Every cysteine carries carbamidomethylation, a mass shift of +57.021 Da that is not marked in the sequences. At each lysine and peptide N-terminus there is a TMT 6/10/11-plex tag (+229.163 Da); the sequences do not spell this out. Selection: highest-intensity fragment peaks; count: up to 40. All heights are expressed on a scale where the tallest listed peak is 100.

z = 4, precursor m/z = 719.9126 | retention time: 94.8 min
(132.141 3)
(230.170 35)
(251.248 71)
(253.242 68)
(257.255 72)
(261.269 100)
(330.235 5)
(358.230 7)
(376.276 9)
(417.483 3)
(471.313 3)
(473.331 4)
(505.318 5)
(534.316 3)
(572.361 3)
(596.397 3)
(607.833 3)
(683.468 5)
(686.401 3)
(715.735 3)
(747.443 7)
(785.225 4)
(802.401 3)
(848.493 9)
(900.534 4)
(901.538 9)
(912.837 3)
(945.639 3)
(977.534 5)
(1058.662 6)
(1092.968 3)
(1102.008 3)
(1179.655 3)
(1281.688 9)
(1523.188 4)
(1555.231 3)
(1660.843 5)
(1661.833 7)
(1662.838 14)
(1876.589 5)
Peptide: QLTKEPEEEKETEIEK
P(correct): 0.90
Formula: C115[13C]16H218N24[15N]4O42
Calculated monoisotopic mass: 2875.6202 Da
Precursor mass error: +0.4 ppm
Intensity explained: 18%
Backbone bonds with an ion: 9 of 15
Residues the ladder does not order: K4-E5, P6-K10, E13-I14
Peak labels: 230.170 = tag ion | 848.493 = y5 | 376.276 = y1 | 358.230 = b1 | 747.443 = y4 | 1058.662 = b5 | 505.318 = y2 | 977.534 = y6 | 330.235 = a1 | 471.313 = b2 | 572.361 = b3

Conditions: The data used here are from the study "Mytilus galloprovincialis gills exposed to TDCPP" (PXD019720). The sample originates from Mytilus galloprovincialis. Conditions of this sample: run type: fraction series; material: gills; mixed conditions: control, solvent control (acetone) and TDCPP 10 µg/L at 7 and 28 days; extract: high pH reversed-phase peptide fraction; fraction: fraction 3. The proteins underwent trypsin digestion. Data acquired on LTQ Orbitrap Elite.